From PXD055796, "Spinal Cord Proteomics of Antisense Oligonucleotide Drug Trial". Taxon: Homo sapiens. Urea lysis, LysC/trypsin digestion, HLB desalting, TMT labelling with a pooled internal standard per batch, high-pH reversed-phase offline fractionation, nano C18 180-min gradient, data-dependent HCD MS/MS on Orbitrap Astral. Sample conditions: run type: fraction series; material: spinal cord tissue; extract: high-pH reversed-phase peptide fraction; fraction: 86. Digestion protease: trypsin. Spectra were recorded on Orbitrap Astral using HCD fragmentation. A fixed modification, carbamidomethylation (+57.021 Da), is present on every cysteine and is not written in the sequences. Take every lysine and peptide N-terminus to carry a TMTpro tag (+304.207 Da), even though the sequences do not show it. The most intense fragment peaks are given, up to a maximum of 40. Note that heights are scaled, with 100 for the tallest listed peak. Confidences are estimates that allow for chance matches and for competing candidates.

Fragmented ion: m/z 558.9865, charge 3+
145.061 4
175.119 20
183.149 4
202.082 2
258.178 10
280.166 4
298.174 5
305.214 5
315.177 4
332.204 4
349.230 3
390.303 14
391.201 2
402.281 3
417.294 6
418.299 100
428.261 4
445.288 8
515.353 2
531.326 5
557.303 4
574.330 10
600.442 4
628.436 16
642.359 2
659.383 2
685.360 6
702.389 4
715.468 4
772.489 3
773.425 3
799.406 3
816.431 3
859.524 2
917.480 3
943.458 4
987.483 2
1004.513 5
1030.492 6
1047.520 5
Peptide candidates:
- IPLSGSNQEIR(+0.98)R | probable
Mods: citrullination on R11; Molecular formula: C65[13C]7H124N20[15N]2O23; Monoisotopic mass: 1673.9385 Da; Share of listed intensity explained: 83%; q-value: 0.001; Measured neutral mass: 1673.938 Da; Order not shown by the fragments: none
Assigned peaks:
145.061	int. SG
175.119	y(1)
202.082	int. SN
280.166	int. PLS-H2O
298.174	int. PLS
305.214	whole tag
315.177	y(2)-NH3
332.204	y(2)
390.303	a(1)
418.299	b(1)
428.261	y(3)-NH3
445.288	y(3)
515.353	b(2)
557.303	y(4)-NH3
574.330	y(4)
600.442	a(3)
628.436	b(3)
685.360	y(5)-NH3
702.389	y(5)
715.468	b(4)
772.489	b(5)
799.406	y(6)-NH3
816.431	y(6)
859.524	b(6)
943.458	y(8)-NH3
1030.492	y(9)-NH3
1047.520	y(9)